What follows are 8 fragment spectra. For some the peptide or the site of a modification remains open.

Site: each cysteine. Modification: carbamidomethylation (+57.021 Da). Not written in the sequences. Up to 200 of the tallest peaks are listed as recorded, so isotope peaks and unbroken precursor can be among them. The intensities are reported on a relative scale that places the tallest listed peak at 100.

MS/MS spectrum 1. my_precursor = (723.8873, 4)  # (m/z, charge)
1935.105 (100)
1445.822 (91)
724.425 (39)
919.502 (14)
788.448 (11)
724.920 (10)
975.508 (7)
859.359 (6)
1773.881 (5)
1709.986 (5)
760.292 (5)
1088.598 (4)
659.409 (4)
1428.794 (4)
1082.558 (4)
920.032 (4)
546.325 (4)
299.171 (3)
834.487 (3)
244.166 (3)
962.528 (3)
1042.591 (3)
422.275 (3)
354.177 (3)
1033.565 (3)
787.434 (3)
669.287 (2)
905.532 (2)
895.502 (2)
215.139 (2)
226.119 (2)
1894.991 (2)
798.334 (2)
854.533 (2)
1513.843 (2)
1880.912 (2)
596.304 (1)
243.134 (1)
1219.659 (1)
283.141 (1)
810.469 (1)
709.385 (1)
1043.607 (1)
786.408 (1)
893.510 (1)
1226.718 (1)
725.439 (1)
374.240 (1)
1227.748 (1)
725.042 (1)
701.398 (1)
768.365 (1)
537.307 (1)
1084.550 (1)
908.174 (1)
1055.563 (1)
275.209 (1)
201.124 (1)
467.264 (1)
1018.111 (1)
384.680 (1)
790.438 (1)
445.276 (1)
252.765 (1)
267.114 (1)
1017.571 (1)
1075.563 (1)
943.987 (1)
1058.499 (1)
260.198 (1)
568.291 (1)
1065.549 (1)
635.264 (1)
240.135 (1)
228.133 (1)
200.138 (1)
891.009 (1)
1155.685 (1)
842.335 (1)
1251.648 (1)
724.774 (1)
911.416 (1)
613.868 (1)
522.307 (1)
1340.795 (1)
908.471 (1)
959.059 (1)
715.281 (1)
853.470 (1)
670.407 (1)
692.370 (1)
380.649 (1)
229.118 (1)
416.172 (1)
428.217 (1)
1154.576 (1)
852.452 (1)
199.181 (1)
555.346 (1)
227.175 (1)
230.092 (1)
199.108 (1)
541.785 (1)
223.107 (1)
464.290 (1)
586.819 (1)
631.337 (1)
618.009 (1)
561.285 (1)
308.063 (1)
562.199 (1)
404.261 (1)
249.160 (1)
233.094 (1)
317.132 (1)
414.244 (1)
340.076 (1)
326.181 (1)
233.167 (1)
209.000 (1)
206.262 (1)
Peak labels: internal-PGA = 226.119, y2 = 275.209, internal-PGAG = 283.141, b3 = 299.171, internal-PGAGA = 354.177, y3 = 422.275, b4 = 428.217, y4 = 537.307, y11²⁺ = 613.868, y12²⁺ = 670.407, b7 = 760.292, b8-NH3 = 842.335, b8 = 859.359, y17²⁺ = 891.009, y8 = 905.532, y19-H2O²⁺ = 959.059, y20²⁺ = 1017.571, y9 = 1042.591, b22²⁺ = 1065.549, y10 = 1155.685, y11 = 1226.718, y16 = 1709.986, y19 = 1935.105
Possible identities:
1) NAIEDGCVVPGAGALEIAIHAALIDFKK (confidence 0.90)

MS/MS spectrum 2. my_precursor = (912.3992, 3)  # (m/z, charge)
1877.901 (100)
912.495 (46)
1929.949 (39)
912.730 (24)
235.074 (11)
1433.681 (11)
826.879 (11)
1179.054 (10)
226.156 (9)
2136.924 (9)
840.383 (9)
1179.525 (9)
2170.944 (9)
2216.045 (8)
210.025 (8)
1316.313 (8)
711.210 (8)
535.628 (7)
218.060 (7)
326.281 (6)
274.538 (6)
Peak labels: internal-CG = 218.060, internal-PK = 226.156, y15²⁺ = 826.879, y21²⁺ = 1179.054, y17 = 1877.901
Possible identities:
1) MSCGYCVPKPSSPTKDCVDSFGQK (confidence 0.60)

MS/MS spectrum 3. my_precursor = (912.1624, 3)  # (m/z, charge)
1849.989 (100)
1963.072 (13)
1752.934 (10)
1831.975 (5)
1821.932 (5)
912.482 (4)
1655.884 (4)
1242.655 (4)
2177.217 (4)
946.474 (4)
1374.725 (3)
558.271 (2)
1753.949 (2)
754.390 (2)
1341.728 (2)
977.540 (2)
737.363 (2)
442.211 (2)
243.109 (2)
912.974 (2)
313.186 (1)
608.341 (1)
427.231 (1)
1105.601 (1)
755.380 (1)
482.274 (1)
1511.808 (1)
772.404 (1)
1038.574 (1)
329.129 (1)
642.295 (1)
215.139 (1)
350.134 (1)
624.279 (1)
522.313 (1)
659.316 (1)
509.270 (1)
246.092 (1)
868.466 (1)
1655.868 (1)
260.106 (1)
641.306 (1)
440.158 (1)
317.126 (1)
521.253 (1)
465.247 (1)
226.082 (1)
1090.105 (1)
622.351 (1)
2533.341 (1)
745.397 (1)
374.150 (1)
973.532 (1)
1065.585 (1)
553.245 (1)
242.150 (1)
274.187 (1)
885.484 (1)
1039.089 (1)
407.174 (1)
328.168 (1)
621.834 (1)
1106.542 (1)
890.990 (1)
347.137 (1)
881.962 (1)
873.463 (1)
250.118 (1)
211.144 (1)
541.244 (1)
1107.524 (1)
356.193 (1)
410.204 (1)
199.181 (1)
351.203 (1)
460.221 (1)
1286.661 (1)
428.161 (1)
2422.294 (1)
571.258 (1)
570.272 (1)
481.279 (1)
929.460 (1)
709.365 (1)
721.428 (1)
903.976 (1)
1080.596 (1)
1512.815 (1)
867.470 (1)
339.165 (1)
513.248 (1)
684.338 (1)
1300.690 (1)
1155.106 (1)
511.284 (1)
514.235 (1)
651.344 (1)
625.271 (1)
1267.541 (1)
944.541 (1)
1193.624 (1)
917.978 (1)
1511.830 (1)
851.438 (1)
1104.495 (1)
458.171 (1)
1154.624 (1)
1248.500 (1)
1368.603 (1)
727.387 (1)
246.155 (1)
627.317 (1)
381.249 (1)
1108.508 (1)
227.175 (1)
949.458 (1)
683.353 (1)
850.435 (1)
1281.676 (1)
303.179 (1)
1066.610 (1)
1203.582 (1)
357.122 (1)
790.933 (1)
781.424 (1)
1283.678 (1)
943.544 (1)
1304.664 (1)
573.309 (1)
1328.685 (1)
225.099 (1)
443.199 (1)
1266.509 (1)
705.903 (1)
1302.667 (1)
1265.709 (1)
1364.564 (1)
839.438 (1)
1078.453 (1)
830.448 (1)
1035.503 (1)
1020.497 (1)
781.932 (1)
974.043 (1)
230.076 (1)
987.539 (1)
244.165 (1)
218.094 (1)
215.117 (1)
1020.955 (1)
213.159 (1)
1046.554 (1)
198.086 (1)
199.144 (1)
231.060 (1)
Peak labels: internal-II-CO = 199.181, internal-IP = 211.144, internal-IV = 213.159, internal-TI = 215.139, internal-NM-CO = 218.094, internal-II = 227.175, internal-LQ = 242.150, internal-QN = 243.109, internal-NM = 246.092, y2 = 246.155, b3 = 313.186, internal-NMT-H2O = 329.129, internal-PPGS = 339.165, internal-NMT = 347.137, internal-LQN = 356.193, internal-QNM = 374.150, b4-NH3 = 410.204, b4 = 427.231, internal-NMTI = 460.221, internal-PPGSGI = 509.270, internal-PGSGIV = 511.284, b5-NH3 = 541.244, b5 = 558.271, y10²⁺ = 621.834, b6-H2O = 641.306, b6-NH3 = 642.295, y5 = 651.344, b6 = 659.316, b7-H2O = 754.390, b7-NH3 = 755.380, b7 = 772.404, y14-H2O²⁺ = 790.933, b8-H2O = 867.470, b8-NH3 = 868.466, b8 = 885.484, y18-NH3²⁺ = 973.532, y8 = 977.540, y19²⁺ = 1038.574, y20-NH3²⁺ = 1080.596, y9 = 1105.601, y21²⁺ = 1154.624, y10 = 1242.655, y11 = 1341.728, y13 = 1511.830, y15 = 1655.884, y16 = 1752.934, y16 M+1 = 1753.949, y17-H2O = 1831.975, y17 = 1849.989, y18 = 1963.072, y20 = 2177.217, y22 = 2422.294, y23-NH3 = 2533.341
Possible identities:
1) ALQNMTIIPPGSGIVHQVNLEYLAR (confidence 0.99)

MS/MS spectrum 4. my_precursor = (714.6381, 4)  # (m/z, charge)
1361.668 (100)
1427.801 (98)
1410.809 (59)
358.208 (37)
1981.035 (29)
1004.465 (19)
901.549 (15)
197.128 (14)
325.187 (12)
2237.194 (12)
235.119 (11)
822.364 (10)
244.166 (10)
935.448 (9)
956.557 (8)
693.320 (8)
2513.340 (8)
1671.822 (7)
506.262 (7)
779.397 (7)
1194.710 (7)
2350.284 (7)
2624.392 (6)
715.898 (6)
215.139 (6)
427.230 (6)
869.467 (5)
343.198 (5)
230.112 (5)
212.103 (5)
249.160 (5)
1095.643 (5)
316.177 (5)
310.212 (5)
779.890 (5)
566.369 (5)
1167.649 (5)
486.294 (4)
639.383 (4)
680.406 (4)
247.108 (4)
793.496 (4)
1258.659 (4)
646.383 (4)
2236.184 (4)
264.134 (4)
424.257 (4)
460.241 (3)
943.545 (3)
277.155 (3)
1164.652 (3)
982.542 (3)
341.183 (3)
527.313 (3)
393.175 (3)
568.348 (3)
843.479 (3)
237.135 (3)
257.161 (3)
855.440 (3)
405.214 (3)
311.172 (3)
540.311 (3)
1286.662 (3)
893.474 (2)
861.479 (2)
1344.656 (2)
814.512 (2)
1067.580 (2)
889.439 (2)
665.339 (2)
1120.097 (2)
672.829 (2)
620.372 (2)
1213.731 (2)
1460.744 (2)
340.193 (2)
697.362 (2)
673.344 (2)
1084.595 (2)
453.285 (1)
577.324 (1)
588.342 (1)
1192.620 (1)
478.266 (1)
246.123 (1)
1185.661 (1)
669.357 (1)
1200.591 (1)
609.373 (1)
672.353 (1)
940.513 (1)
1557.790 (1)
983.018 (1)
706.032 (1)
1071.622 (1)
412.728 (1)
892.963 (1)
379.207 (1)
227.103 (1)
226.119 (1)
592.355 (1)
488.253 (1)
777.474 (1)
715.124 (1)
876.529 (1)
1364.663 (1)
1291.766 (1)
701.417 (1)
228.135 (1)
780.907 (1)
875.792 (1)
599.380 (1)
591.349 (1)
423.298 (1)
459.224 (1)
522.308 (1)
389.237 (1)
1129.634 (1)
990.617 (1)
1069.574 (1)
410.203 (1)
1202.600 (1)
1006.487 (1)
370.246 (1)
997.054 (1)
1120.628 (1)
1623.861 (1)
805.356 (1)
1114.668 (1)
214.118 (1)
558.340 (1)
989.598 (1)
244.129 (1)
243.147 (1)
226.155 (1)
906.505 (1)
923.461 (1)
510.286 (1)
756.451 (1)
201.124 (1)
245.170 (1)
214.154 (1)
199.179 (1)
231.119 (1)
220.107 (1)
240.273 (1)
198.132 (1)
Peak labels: b2-H2O = 197.128, b2-H2O M+1 = 198.132, internal-NP = 212.103, b2 = 215.139, internal-KP = 226.155, internal-LN = 228.135, internal-TQ = 230.112, y2-H2O = 243.147, y2-NH3 = 244.129, internal-YI-CO = 249.160, internal-AGK = 257.161, internal-YI = 277.155, internal-PVL = 310.212, internal-NPV = 311.172, b3-H2O = 325.187, y3-NH3 = 341.183, b3 = 343.198, y3 = 358.208, internal-IAGK = 370.246, internal-TQY = 393.175, internal-QYI = 405.214, internal-PVLN = 424.257, internal-PSNK = 427.230, y8-H2O²⁺ = 459.224, b9-NH3²⁺ = 478.266, b4-H2O = 488.253, b4 = 506.262, b10-H2O²⁺ = 527.313, internal-PSNKI = 540.311, internal-PVLNPV = 620.372, internal-PSNKIE = 669.357, y12-NH3²⁺ = 672.829, y6 = 693.320, y14²⁺ = 779.397, y7 = 822.364, y16²⁺ = 892.963, y8 = 935.448, b10 = 1071.622, y12 = 1361.668, y13 = 1460.744, y14 = 1557.790, y15 = 1671.822, y18 = 1981.035, y21 = 2237.194, y22 = 2350.284, y23 = 2513.340, y24-NH3 = 2624.392
Possible identities:
1) LTQYIAGKPVLNPVPSNKIEGYDPNK (confidence 0.99)

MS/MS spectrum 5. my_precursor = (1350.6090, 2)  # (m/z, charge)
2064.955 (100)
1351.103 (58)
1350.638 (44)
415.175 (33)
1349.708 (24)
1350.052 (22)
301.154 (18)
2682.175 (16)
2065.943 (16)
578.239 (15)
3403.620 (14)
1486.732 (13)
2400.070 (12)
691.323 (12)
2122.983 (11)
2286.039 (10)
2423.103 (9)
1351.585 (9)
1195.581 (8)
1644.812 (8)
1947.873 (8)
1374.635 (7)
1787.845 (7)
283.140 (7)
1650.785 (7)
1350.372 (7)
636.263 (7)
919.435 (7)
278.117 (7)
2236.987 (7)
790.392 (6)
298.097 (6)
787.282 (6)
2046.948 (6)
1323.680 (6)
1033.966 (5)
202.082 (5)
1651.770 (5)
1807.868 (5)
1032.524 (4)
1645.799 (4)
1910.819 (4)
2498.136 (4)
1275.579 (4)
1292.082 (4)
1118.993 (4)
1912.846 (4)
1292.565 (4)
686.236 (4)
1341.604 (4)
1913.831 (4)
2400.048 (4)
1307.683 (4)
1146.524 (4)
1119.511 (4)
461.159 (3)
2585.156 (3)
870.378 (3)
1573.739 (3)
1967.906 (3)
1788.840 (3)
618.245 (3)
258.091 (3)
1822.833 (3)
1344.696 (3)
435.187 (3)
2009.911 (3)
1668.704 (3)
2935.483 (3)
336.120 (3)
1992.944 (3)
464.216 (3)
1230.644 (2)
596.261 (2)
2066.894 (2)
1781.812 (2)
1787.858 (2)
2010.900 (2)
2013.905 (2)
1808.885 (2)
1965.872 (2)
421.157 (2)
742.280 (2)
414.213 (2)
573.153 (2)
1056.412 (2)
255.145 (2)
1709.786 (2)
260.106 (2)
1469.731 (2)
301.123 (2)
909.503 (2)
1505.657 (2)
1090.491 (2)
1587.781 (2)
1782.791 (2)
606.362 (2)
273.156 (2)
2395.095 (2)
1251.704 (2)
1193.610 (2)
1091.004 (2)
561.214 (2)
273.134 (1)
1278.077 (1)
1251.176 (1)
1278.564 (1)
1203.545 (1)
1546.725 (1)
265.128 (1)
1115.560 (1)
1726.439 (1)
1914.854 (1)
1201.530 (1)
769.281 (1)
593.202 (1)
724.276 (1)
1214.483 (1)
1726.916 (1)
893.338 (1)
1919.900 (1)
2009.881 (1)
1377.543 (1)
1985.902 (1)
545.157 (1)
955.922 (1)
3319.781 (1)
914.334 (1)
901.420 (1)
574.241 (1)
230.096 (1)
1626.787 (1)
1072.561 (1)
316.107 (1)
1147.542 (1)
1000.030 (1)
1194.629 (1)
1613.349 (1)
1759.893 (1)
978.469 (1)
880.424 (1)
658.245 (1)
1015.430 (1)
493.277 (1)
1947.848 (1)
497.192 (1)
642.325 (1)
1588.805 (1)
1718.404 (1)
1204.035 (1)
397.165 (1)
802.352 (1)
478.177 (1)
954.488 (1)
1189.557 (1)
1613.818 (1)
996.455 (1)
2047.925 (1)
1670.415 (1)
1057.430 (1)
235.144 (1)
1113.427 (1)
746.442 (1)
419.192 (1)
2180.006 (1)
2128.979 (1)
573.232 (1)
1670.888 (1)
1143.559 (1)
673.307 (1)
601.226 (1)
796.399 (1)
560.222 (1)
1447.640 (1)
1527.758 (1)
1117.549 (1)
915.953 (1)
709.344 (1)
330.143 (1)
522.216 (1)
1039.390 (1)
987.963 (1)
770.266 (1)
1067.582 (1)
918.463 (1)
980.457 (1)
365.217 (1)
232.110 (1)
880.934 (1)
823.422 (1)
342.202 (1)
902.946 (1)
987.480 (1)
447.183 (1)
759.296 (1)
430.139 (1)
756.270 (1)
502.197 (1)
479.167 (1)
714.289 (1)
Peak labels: b2 = 202.082, internal-PC-CO = 230.096, internal-PC = 258.091, y2-H2O = 260.106, a3 = 273.156, y2 = 278.117, b3-H2O = 283.140, internal-HC = 298.097, b3 = 301.154, internal-YGD = 336.120, internal-IEV = 342.202, y3-H2O = 397.165, internal-LYH = 414.213, y3 = 415.175, internal-PCY = 421.157, internal-GDPC = 430.139, internal-VYGD = 435.187, b4-NH3 = 447.183, internal-YHC = 461.159, b4 = 464.216, internal-PCYG = 478.177, internal-LYHC = 574.241, y4 = 578.239, b6-H2O = 618.245, b6 = 636.263, y5 = 691.323, y6 = 790.392, b8 = 893.338, y7-H2O = 901.420, y7 = 919.435, b16²⁺ = 955.922, b17-H2O²⁺ = 996.455, y8 = 1032.524, b9-NH3 = 1039.390, b9 = 1056.412, y17²⁺ = 1090.491, b10 = 1113.427, y18²⁺ = 1118.993, y9 = 1195.581, b20-NH3²⁺ = 1203.545, b11 = 1214.483, b21²⁺ = 1292.082, y10 = 1323.680, p-H2O²⁺ = 1341.604, b12 = 1377.543, y11-NH3 = 1469.731, y11 = 1486.732, b13 = 1505.657, y12 = 1587.781, y13-H2O = 1626.787, y13 = 1644.812, b14 = 1668.704, y14 = 1807.868, y14 M+1 = 1808.885, b16 = 1910.819, y15 = 1967.906, b17 = 2009.911, b17 M+1 = 2010.900, y16-H2O = 2046.948, y16-NH3 = 2047.925, y16 = 2064.955, y16 M+1 = 2065.943, b18 = 2122.983, y17 = 2180.006, y18 = 2236.987, b19 = 2286.039, a20 = 2395.095, y19 = 2400.070, b20 = 2423.103
Possible identities:
1) NSVYGDPCYGTYKYIEVLYHCV (confidence 0.99)

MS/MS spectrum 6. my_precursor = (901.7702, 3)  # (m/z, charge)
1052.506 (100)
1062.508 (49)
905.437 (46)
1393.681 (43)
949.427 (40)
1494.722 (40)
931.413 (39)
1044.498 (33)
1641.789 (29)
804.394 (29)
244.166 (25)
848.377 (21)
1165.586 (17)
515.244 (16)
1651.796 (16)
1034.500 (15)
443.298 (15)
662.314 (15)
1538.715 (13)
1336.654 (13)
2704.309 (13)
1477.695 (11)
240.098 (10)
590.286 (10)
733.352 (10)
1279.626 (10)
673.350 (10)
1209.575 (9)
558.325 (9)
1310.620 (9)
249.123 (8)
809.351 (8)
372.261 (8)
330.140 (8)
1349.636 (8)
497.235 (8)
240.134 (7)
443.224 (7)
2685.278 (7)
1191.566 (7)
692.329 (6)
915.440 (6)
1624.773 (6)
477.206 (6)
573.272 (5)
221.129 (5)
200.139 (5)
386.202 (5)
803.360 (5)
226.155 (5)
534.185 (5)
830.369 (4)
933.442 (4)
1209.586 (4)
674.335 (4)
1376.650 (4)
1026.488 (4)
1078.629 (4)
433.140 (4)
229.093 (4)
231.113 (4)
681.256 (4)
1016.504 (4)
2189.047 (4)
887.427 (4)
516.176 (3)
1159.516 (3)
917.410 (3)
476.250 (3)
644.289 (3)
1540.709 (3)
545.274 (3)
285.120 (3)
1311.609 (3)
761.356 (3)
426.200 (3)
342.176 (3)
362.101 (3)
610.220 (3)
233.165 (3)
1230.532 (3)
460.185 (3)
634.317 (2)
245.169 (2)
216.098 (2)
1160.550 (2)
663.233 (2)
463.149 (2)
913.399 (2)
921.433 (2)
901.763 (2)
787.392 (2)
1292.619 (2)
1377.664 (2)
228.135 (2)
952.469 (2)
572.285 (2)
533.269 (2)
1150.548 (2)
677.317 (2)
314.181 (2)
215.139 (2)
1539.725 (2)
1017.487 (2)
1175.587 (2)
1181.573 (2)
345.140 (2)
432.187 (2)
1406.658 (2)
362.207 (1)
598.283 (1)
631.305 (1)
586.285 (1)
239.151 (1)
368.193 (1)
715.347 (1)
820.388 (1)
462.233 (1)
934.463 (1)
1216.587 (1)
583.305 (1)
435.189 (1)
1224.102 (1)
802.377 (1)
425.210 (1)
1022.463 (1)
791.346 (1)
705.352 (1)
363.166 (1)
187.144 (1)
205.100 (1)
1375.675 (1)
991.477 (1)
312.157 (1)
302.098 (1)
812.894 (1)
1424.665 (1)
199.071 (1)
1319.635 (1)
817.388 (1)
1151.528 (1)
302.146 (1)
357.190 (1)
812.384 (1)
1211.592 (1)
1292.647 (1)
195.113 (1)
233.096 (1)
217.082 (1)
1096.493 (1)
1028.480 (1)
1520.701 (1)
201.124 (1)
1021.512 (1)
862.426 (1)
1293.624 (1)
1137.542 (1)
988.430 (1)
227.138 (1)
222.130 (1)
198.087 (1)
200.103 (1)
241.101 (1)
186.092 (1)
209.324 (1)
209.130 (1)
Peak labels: internal-TI-CO = 187.144, internal-TGG-H2O = 198.087, internal-DT-H2O = 199.071, internal-AK = 200.139, internal-TM-CO = 205.100, internal-TI = 215.139, internal-TGG = 216.098, internal-DT = 217.082, y2-H2O = 226.155, y2-NH3 = 227.138, internal-NI = 228.135, internal-GGN = 229.093, internal-TM = 233.096, b2-H2O = 240.098, b2-H2O M+1 = 241.101, y2 = 244.166, y2 M+1 = 245.169, b4-H2O²⁺ = 249.123, internal-DDA = 302.098, internal-TGGN = 330.140, internal-GGNI = 342.176, internal-MDD = 362.101, internal-TIF = 362.207, internal-FTGG = 363.166, b3-H2O = 368.193, y3 = 372.261, b3 = 386.202, internal-MDDA = 433.140, internal-FADT = 435.189, y4 = 443.298, internal-TMDD = 463.149, internal-KEFA = 476.250, b4-H2O = 497.235, b4 = 515.244, internal-QKEF = 533.269, y5 = 558.325, y10²⁺ = 583.305, a5 = 634.317, b5 = 662.314, y6 = 673.350, a6 = 705.352, b6-H2O = 715.347, b6 = 733.352, y7 = 804.394, y15-H2O²⁺ = 812.384, y15-NH3²⁺ = 812.894, b15-H2O²⁺ = 817.388, a7 = 820.388, b7-H2O = 830.369, b7 = 848.377, y8-H2O = 887.427, p³⁺ = 901.763, y8 = 905.437, a8 = 921.433, b8-H2O = 931.413, b8 = 949.427, y9-H2O = 1034.500, b9-H2O = 1044.498, y9 = 1052.506, b9 = 1062.508, y21-H2O²⁺ = 1150.548, y10 = 1165.586, b10-H2O = 1191.566, b10 = 1209.575, y11 = 1279.626, b11-H2O = 1292.619, b11-H2O M+1 = 1293.624, b11 = 1310.620, y12-NH3 = 1319.635, y12 = 1336.654, b12-H2O = 1349.636, y13-H2O = 1375.675, y13-NH3 = 1376.650, y13-NH3 M+1 = 1377.664, y13 = 1393.681, b13-H2O = 1406.658, b13 = 1424.665, y14-NH3 = 1477.695, y14 = 1494.722, b14-H2O = 1520.701, b14 = 1538.715, b14 M+1 = 1539.725, y15-NH3 = 1624.773, y15 = 1641.789, b15 = 1651.796, y20 = 2189.047
Possible identities:
1) [Acetyl]-SQKEFADTIFTGGNIFTMDDAKPK (confidence 0.99)

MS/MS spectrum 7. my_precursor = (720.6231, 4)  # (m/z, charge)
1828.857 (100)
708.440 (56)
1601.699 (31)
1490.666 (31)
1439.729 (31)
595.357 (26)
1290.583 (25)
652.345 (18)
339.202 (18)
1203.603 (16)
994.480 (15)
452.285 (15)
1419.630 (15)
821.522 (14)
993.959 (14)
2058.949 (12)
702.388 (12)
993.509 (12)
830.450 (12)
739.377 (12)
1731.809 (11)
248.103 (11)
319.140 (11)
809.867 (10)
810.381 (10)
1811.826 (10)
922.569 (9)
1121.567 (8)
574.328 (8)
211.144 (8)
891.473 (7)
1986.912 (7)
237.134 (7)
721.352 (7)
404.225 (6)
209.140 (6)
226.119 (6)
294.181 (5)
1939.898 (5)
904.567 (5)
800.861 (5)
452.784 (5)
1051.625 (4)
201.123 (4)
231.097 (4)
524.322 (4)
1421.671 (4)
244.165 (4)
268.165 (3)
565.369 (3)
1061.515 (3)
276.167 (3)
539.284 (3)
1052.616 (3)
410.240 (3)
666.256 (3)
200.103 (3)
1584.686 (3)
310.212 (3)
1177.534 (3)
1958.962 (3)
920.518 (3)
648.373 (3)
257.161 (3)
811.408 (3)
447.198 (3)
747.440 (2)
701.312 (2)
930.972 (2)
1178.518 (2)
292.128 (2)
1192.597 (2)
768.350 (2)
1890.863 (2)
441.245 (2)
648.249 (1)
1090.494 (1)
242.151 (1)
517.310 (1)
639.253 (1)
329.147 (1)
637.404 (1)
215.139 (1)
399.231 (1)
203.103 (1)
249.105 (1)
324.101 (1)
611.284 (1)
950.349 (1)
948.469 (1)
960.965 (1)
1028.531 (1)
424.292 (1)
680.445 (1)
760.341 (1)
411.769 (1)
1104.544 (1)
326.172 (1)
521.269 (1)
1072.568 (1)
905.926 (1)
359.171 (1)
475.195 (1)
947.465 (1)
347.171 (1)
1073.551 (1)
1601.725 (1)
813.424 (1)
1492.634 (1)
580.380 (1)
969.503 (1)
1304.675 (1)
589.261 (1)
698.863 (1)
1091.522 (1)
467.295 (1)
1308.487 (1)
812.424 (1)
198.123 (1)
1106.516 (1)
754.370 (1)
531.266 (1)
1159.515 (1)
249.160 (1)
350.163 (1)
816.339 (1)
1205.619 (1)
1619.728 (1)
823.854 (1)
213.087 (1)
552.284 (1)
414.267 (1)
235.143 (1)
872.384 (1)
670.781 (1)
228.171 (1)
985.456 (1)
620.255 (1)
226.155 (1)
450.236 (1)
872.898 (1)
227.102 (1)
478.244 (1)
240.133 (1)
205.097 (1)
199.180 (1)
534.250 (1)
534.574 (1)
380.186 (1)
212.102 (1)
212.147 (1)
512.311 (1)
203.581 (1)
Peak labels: internal-QA = 200.103, internal-TE-CO = 203.103, internal-PI = 211.144, internal-PN = 212.102, internal-PI M+1 = 212.147, internal-TE-H2O = 213.087, internal-IT = 215.139, internal-KP = 226.155, internal-EP = 227.102, internal-TE = 231.097, b3-NH3 = 240.133, internal-IQ = 242.151, b3 = 257.161, internal-PVA = 268.165, y2 = 294.181, internal-QAE = 329.147, internal-PIQ = 339.202, internal-PNF = 359.171, internal-PIQA = 410.240, y3 = 441.245, internal-PVAAL = 452.285, b11-H2O²⁺ = 517.310, b6 = 524.322, y9²⁺ = 531.266, internal-PIQAE = 539.284, internal-PVAALI = 565.369, b7 = 595.357, y5 = 652.345, a8 = 680.445, y13-H2O²⁺ = 701.312, b8 = 708.440, y6 = 739.377, y15-H2O²⁺ = 800.861, y15²⁺ = 809.867, b9 = 821.522, b10-H2O = 904.567, y17-H2O²⁺ = 905.926, b10 = 922.569, y8 = 947.465, y8 M+1 = 948.469, y9 = 1061.515, y10-NH3 = 1159.515, y12 = 1290.583, y13 = 1419.630, y14 = 1490.666, y15-NH3 = 1601.699, y16 = 1731.809, y17-NH3 = 1811.826, y17 = 1828.857, y18-H2O = 1939.898, y19 = 2058.949
Possible identities:
1) AGKPVAALITEPIQAEGGDNHASPNFFK (confidence 0.99)

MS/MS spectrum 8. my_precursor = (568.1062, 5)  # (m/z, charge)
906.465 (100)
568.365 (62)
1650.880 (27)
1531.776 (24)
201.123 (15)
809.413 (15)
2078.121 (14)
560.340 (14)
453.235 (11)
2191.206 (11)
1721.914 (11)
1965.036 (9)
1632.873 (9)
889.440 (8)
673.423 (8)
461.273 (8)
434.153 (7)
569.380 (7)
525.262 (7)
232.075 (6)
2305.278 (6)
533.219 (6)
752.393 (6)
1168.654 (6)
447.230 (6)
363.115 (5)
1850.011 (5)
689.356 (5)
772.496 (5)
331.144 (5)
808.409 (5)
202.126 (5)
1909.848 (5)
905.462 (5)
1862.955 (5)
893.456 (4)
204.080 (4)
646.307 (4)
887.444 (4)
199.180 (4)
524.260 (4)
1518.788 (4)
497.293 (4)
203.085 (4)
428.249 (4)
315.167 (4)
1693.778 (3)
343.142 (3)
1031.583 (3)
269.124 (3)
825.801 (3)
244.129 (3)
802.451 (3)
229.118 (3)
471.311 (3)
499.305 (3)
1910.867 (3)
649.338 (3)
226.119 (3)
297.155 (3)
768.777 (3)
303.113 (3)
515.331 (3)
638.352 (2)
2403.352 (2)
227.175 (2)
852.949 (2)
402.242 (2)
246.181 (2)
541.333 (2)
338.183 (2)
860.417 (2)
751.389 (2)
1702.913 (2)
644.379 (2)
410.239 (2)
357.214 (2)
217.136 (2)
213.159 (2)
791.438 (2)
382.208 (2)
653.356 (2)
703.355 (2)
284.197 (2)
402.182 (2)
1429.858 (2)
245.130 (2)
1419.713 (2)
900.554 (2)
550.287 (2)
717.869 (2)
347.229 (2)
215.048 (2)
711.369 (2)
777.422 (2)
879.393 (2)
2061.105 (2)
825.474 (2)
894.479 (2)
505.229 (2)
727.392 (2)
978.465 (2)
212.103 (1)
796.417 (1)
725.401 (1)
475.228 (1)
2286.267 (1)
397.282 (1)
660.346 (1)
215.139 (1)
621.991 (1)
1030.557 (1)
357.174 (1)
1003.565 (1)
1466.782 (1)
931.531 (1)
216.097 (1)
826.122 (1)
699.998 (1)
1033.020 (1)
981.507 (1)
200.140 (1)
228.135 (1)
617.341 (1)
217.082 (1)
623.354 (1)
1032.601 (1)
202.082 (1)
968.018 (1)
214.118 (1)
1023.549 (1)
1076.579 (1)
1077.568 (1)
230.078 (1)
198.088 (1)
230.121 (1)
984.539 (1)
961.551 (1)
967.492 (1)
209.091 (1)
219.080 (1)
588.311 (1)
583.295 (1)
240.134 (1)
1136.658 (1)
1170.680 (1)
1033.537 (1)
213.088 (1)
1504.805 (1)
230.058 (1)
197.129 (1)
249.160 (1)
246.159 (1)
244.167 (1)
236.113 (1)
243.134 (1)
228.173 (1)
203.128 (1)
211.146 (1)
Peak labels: b2 = 203.085, y2 = 246.181, internal-AVL = 284.197, internal-ACA = 303.113, internal-DKA = 315.167, internal-CAV = 331.144, y3 = 347.229, internal-LDK = 357.214, b3 = 363.115, internal-AVLL = 397.282, internal-ACAV = 402.182, internal-LDKA = 428.249, b4 = 434.153, y4 = 461.273, a5 = 505.229, b5 = 533.219, y5 = 560.340, y16³⁺ = 617.341, b6 = 646.307, y11²⁺ = 653.356, y6 = 673.423, y7 = 772.496, y13²⁺ = 777.422, y22³⁺ = 825.474, y22³⁺ M+1 = 825.801, y15-NH3²⁺ = 852.949, y8 = 900.554, y18-H2O²⁺ = 1030.557, y9 = 1031.583, b18²⁺ = 1033.020, y10 = 1168.654, y14-H2O = 1632.873, y14 = 1650.880, y15 = 1721.914, y16 = 1850.011, y17 = 1965.036, y18-NH3 = 2061.105, y18 = 2078.121, y19 = 2191.206, y20-H2O = 2286.267, y21 = 2403.352
Possible identities:
1) MACAVLLLDKAPTFHHMQVLVNTVK (confidence 0.99)

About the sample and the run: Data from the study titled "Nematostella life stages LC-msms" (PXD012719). Biological source: Nematostella vectensis. The sample was digested using trypsin. MS instrument: Q Exactive. Fragment peaks have been charge-reduced to 1+ wherever their charge could be determined.